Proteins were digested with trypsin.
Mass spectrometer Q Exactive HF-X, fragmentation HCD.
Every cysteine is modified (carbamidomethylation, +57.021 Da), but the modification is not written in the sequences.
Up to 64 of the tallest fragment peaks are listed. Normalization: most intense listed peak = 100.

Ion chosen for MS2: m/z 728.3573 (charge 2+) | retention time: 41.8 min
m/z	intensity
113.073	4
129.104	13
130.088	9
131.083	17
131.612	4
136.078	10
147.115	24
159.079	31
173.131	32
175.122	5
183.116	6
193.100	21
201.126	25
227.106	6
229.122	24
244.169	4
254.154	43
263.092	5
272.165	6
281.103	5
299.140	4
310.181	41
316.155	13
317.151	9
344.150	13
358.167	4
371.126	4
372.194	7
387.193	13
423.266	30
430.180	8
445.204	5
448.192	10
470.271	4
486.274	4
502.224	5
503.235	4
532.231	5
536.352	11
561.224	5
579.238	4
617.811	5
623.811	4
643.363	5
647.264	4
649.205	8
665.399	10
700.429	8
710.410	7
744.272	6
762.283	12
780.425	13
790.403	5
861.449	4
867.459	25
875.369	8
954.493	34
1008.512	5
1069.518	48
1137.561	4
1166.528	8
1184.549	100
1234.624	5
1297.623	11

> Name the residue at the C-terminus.
That is lysine (K).

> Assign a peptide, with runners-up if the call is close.
1. ASIDDSSDEIIYK	0.99

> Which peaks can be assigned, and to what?
147.115 y1
310.181 y2
423.266 y3
536.352 y4
665.399 y5
780.425 y6
867.459 y7
954.493 y8
1069.518 y9
1184.549 y10
159.079 b2
272.165 b3
387.193 b4
502.224 b5
129.104 y1-H2O
130.088 y1-NH3
1166.528 y10-H2O
254.154 b3-H2O
131.083 a2
244.169 a3
173.131 internal-SI-CO
183.116 internal-SI-H2O
201.126 internal-SI
229.122 internal-ID
316.155 internal-SID
344.150 internal-IDD
358.167 internal-DEI
136.078 Y immonium

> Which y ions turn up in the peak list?
y1, y2, y3, y4, y5, y6, y7, y8, y9 and y10.

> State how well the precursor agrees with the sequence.
Calculated m/z 728.3461 implies an error of +15.4 ppm.

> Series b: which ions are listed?
b2, b3, b4 and b5.

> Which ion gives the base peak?
m/z 1184.549, ion y10, the last 10 residues (DDSSDEIIYK), charge 1+.